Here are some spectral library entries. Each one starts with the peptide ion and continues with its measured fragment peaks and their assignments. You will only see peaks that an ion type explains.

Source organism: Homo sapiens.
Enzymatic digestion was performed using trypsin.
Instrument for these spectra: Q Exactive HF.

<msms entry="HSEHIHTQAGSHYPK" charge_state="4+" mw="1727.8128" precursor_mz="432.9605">
<Mz>136.076 244.166 129.103 491.200 147.113 584.268 407.229 130.087 225.098 428.457 428.709 593.276 604.285 576.289 272.648 354.141 226.155 301.128 549.755 375.854 688.342 759.381 463.204 476.725 485.728 652.799 661.802 371.173 421.699 246.104 441.539 445.186 412.695 435.712 554.269 230.113 563.277 521.249 239.114 227.139 197.104</Mz>
<intensity>100 82 65 44 43 39 34 33 32 31 27 24 24 23 22 22 21 20 20 19 19 19 18 18 17 17 17 17 14 13 13 12 12 12 12 12 11 10 9 9 9</intensity>
<assignment>"imm(Y)" "y2" "y1-18" "b4" "y1" "b11-18^2+" "y3" "y1-17" "b2" "prec-18^4+" "prec-17^4+" "b11^2+" "b5" "a5" "y4^2+" "b3" "y2-18" "HY internal" "b10^2+" "y10^3+" "y6" "y7" "a4" "b8-18^2+" "b8^2+" "b12-18^2+" "b12^2+" "b6^2+" "b7^2+" "b4^2+" "b12^3+" "GSHY internal" "b7-18^2+" "y8-17^2+" "y10-18^2+" "TQ internal" "y10^2+" "b9^2+" "HT internal" "y2-17" "a2"</assignment>
</msms>
Confidence: confident, 99%

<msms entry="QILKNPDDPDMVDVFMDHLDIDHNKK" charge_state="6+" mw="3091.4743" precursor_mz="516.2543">
<Mz>756.867 559.778 213.087 683.333 215.103 907.455 453.738 617.813 214.155 227.175 504.914 526.310 328.114 754.417 869.450 568.781 748.358 1119.539 747.863 1136.555 982.531 625.299 540.193 253.093 242.150 580.347 674.328 608.807 641.338 863.917 442.156 924.477 229.118 806.403 389.251 906.471 377.714 576.280</Mz>
<intensity>100 91 68 56 43 37 32 32 31 29 27 26 26 25 25 21 21 19 18 18 17 17 16 15 15 14 13 13 13 12 12 12 12 11 11 11 10 10</intensity>
<assignment>"y12^2+" "b10-18^2+" "PD internal" "y11^2+" "VD internal" "b8-17" "b8-18^2+" "y10^2+" "a2" "IL internal" "y12^3+" "y4" "PDD internal" "y6" "y7" "b10^2+" "y12-17^2+" "b10-17" "y12-18^2+" "b10" "y8" "b11-18^2+" "PDDPD internal" "DH internal" "b2" "b5-17" "y11-18^2+" "y10-18^2+" "y5" "y14^2+" "NPDD internal" "b8" "LD internal" "y13^2+" "y3" "b8-18" "y6^2+" "y14^3+"</assignment>
</msms>
Confidence: confident, 99%

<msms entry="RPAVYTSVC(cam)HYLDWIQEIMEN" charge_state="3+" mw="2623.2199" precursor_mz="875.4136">
<Mz>1060.006 781.873 931.455 244.092 995.486 261.090 393.143 258.108 262.102 1116.555 724.361 233.095 667.820 371.191 1171.555 375.133 586.289 242.150 374.172 1562.738 986.976 1447.713 243.133 245.131 215.139</Mz>
<intensity>100 93 58 47 44 43 30 25 22 22 21 19 18 15 11 11 10 9 8 8 8 7 7 6 6</intensity>
<assignment>"b17^2+" "b13^2+" "b15^2+" "y2-18" "b16^2+" "ME internal" "y3" "QE internal" "y2" "b18^2+" "b12^2+" "ME-28 internal" "b11^2+" "IQE internal" "b10" "y3-18" "b10^2+" "IQ internal" "EIM internal" "b13" "b16-17^2+" "b12" "EI internal" "IM internal" "EI-28 internal"</assignment>
</msms>
Confidence: confident, 99%

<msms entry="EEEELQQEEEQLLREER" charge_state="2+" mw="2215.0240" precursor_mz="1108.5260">
<Mz>175.119 304.161 1100.018 259.092 1099.511 241.082 517.176 433.205 2041.920 1441.699 199.181 1912.899 572.276 1184.589 499.167 685.361 1072.567 227.175 758.321 388.133 370.123</Mz>
<intensity>100 70 44 30 27 25 21 21 21 20 18 17 17 15 14 14 14 12 10 10 9</intensity>
<assignment>"y1" "y2" "prec-17^2+" "b2" "prec-18^2+" "b2-18" "b4" "y3" "b16" "y11-17" "LL-28 internal" "b15" "y4-17" "y9-17" "b4-18" "y5-17" "y8" "LL internal" "b6" "b3" "b3-18"</assignment>
</msms>
Confidence: fairly confident, 90%